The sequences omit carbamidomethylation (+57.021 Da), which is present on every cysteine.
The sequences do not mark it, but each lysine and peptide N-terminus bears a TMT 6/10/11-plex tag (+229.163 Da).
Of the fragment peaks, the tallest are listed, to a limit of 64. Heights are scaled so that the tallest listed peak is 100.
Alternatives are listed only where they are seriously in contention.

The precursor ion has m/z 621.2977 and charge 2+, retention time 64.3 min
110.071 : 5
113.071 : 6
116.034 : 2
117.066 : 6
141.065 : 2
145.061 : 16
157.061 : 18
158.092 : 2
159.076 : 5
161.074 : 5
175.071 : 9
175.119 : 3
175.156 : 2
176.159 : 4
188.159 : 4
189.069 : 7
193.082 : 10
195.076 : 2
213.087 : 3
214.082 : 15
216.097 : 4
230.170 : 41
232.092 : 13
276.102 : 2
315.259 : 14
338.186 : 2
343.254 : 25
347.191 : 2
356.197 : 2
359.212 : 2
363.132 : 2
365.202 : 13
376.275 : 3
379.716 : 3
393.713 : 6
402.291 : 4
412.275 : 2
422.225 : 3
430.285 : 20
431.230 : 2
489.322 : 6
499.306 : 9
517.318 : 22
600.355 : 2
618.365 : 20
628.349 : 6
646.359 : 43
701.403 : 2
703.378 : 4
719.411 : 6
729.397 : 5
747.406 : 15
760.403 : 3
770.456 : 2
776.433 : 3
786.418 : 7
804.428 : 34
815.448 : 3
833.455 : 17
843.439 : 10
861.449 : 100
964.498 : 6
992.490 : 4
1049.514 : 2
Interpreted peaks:
193.082 y2 +SS
343.254 b1 +L
430.285 b2 +S
517.318 b3 +S
646.359 b4 +E
747.406 b5 +T
804.428 b6 +G
861.449 b7 +G
992.490 b8 +M
1049.514 b9 +G
175.071 y2-H2O
232.092 y3-H2O
363.132 y4-H2O
412.275 b2-H2O
499.306 b3-H2O
628.349 b4-H2O
729.397 b5-H2O
786.418 b6-H2O
843.439 b7-H2O
315.259 a1
402.291 a2
489.322 a3
618.365 a4
719.411 a5
776.433 a6
833.455 a7
964.498 a8
117.066 internal GS-CO
141.065 internal TG-H2O
145.061 internal GS
159.076 internal TG
161.074 internal GM-CO
189.069 internal GM
216.097 internal TGG
276.102 internal MGS
230.170 intact tag
Top candidate: LSSETGGMGSS (firm, 99%)
Modifications: only the fixed ones
Chemical formula: C46[13C]4H85N12[15N]O21S
Protein match: Poly(rC)-binding protein 2 (PCBP2, Q15366)
Species: Homo sapiens
Stretches of unproven order: none

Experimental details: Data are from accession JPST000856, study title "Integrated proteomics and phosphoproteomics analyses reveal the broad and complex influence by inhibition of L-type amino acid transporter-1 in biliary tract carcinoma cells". This one is from Homo sapiens. Proteolysis was carried out with trypsin. Tandem mass spectra were obtained on Q Exactive.